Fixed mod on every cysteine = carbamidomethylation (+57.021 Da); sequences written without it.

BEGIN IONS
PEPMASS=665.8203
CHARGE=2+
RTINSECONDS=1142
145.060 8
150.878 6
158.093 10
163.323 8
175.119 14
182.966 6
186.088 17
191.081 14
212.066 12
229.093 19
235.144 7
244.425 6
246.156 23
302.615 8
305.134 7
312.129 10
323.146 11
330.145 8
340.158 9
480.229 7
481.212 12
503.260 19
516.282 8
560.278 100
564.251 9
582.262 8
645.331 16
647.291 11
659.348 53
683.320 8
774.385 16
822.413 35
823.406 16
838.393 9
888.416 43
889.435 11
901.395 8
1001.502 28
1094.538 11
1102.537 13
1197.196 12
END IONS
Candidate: NNTLNEENNLR
Reliability: 99%
Modifications: none; Calculated mass: 1329.6273 Da; Error: -0.9 ppm; Share of listed intensity explained: 26%; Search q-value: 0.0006
Peak assignments:
158.09,y1-17
175.12,y1
212.07,b2-17
229.09,b2
312.13,b3-18
330.15,b3
645.33,y5
888.42,y7
1001.50,y8
1102.54,y9

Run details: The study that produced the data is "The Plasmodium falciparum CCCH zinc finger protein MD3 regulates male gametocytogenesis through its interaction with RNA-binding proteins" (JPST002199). Recorded for this sample: organism: Plasmodium falciparum. Protein digestion was performed with trypsin. The experiment used HCD for fragmentation.